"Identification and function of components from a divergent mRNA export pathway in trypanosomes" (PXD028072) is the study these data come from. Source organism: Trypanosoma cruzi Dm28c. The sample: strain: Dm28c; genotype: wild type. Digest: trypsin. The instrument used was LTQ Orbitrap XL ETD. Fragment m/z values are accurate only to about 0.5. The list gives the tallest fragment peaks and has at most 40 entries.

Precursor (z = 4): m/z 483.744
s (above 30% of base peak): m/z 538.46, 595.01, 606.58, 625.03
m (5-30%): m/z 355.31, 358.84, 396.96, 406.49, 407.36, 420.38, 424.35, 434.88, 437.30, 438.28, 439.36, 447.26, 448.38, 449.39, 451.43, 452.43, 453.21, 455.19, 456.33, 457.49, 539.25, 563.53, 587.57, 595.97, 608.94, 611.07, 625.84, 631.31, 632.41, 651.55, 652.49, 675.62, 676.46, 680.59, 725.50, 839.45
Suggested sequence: TKEGTNIIDLHM(+15.99)TWEK [98%]
Modified residues: oxidation on M12
Elemental formula: C84H134N22O28S
Monoisotopic mass: 1930.9459 Da
Ion assignments: 595.01 -> y(9)++, 538.46 -> y(8)++, 396.96 -> y(9)+++, 651.55 -> y(10)++, 631.31 -> b(6), 563.53 -> y(4), 424.35 -> y(6)++, 839.45 -> b(8)-H2O